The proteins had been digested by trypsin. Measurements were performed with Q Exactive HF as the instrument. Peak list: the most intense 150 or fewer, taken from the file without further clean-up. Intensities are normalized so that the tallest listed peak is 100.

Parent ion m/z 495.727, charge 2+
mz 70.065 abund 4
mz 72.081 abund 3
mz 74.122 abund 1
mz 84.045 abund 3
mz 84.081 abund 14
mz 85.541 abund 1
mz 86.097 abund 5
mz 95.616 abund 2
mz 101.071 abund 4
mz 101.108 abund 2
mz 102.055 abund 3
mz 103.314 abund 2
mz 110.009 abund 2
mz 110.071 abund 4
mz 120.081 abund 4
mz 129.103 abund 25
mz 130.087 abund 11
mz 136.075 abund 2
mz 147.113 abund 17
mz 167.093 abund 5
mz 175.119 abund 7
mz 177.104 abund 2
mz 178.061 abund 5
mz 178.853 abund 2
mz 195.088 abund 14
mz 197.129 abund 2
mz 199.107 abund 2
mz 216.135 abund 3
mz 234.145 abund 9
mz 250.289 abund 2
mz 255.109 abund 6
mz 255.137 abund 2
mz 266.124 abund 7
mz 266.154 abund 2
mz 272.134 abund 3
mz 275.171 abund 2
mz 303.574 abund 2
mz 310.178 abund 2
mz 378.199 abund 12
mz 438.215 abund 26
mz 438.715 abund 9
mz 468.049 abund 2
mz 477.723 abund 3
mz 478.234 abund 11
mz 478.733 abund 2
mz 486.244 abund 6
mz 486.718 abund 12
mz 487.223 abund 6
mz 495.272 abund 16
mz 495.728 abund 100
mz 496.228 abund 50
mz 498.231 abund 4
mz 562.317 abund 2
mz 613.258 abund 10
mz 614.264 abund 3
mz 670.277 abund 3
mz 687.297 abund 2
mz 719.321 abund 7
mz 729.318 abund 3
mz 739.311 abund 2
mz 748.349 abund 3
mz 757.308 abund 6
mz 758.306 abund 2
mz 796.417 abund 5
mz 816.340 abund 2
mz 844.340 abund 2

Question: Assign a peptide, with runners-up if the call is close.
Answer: DRPEDGSSK (prob. 99%)

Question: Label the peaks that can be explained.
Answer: {"147.113": "y1", "234.145": "y2", "378.199": "y4", "719.321": "y7", "438.215": "y8(2+)", "272.134": "b2", "498.231": "b4", "613.258": "b5", "670.277": "b6", "757.308": "b7", "844.340": "b8", "129.103": "y1-H2O", "130.087": "y1-NH3", "216.135": "y2-H2O", "255.109": "b2-NH3", "729.318": "a7", "486.718": "p-H2O(2+)", "495.728": "p(2+)", "70.065": "immonium P", "84.045": "immonium E-H2O", "84.081": "immonium K-NH3", "101.108": "immonium K", "102.055": "immonium E", "438.715": "y8(2+) iso1", "487.223": "p-H2O(2+) iso1", "496.228": "p(2+) iso1", "614.264": "b5 iso1", "758.306": "b7 iso1"}

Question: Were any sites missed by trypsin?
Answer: No.

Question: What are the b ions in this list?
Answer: b2, b4, b5, b6, b7 and b8.